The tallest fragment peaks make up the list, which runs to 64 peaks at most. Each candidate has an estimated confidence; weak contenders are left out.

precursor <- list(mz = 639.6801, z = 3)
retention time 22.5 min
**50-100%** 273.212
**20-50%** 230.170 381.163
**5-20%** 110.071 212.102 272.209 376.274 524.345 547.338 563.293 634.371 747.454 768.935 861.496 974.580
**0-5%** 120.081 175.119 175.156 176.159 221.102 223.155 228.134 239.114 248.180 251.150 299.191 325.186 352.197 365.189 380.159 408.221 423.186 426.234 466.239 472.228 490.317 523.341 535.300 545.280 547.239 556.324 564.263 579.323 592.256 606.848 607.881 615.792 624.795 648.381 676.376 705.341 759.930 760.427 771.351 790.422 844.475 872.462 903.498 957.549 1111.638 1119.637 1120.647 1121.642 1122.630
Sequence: [TMT6plex]-C[Trioxidation]PNLTHLNLSGNK[TMT6plex]
Probability correct: 0.90
Modifications: a TMT 6/10/11-plex tag on the N-terminus, trioxidation on C1 and a TMT 6/10/11-plex tag on K13 | Theoretical neutral mass: 1916.0191 Da | Intensity explained: 58% | Cleavages seen: 11 of 12 | Protein match: Acidic leucine-rich nuclear phosphoprotein 32 family member (ANP32A, A0A8V0Z1K7) | Order taken from the database: P2-N3
Peak identities: imm. H (110.071), internal PN (212.102), internal TH-H2O (221.102), internal HL-CO (223.155), internal NL (228.134), intact tag (230.170), internal TH (239.114), internal HL (251.150), internal PNL (325.186), internal LTH (352.197), internal HLN (365.189), y1 (376.274), b1 (381.163), internal PNLT (426.234), internal NLTH (466.239), b6++ (472.228), y2 (490.317), y3 (547.338), y8++ (556.324), internal PNLTH (563.293), a3 (564.263), b3 (592.256), y9++ (606.848), y4 (634.371), internal PNLTHL (676.376), b4 (705.341), y5 (747.454), y12-H2O++ (759.930), y12-NH3++ (760.427), y12++ (768.935), y6-NH3 (844.475), y6 (861.496), y7-NH3 (957.549), y7 (974.580), y8 (1111.638)

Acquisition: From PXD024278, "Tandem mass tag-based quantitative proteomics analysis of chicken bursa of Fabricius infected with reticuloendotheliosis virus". Taxon: Gallus gallus. Sample conditions: strain: specific-pathogen-free chicken; material: bursa of Fabricius; fraction: 5. Proteolysis was carried out with trypsin. Instrument and fragmentation method: Q Exactive Plus, HCD.